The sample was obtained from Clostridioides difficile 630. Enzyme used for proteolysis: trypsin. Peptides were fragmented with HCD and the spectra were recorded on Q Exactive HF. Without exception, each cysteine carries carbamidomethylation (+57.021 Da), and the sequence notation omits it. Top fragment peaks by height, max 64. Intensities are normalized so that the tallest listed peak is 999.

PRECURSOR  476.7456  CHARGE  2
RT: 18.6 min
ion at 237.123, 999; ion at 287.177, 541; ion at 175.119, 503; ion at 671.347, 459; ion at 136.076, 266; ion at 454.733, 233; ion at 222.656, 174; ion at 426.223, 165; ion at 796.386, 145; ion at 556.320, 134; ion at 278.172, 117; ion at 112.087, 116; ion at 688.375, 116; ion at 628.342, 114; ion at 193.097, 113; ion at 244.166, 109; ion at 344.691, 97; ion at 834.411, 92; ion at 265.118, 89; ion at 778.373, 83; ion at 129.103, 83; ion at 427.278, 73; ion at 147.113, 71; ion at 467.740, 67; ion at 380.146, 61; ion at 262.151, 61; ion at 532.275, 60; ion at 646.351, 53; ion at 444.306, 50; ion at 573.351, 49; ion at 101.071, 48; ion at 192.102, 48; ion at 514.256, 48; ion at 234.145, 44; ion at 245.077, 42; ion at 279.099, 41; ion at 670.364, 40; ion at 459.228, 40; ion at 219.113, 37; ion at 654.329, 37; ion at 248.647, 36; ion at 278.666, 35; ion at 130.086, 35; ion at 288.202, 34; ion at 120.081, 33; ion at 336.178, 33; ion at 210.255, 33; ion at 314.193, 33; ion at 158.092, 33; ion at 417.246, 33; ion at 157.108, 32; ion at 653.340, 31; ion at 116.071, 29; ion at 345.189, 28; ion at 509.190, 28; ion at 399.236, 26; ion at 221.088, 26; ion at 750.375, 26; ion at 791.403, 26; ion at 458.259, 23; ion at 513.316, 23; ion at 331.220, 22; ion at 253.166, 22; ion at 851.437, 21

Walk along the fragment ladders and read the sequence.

Precursor m/z 476.7456 at 2+ works out to 951.477 Da neutral mass.

y series, reading in from the C-terminus, initial value water plus a proton (19.018):
y1 175.119: +156.101 = R
y2 331.220: +156.101 = R
y3 444.306: +113.086 = L/I
y4 573.351: +129.045 = E
y5 688.375: +115.024 = D
y6 851.437: +163.062 = Y
Taking the last y ion from MH+ leaves 101.05 = T

From the N-terminus, the b series, with one proton (1.007) as its origin:
b2 265.118: +264.111 = maybe T + Y; order not shown
b3 380.146: +115.028 = D
b4 509.190: +129.044 = E
b6 778.373: +269.183 = maybe L/I + R; order not shown
Remainder from the last b ion to MH+ minus water: 156.10 = R

TYDELRR, calculated mass 951.477 Da, is the peptide that was matched. The steps do not tell L from I, so the letters chosen there are not shown by the ladders.

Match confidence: firm
Identified fragments:
- immonium R-NH3, 112.087
- immonium Y, 136.076
- y1-H2O, 157.108
- y1-NH3, 158.092
- y1, 175.119
- a2, 237.123
- int DE, 245.077
- b2, 265.118
- y4-H2O(2+), 278.172
- y4-NH3(2+), 278.666
- int YD, 279.099
- y4(2+), 287.177
- y2-NH3, 314.193
- y2, 331.220
- y5-NH3(2+), 336.178
- y5(2+), 344.691
- b3, 380.146
- int ELR, 399.236
- y6(2+), 426.223
- y3-NH3, 427.278
- y3, 444.306
- p-H2O(2+), 467.740
- b4, 509.190
- y4-NH3, 556.320
- y4, 573.351
- y5-H2O, 670.364
- y5-NH3, 671.347
- y5, 688.375
- a6, 750.375
- b6, 778.373
- y6-NH3, 834.411
- y6, 851.437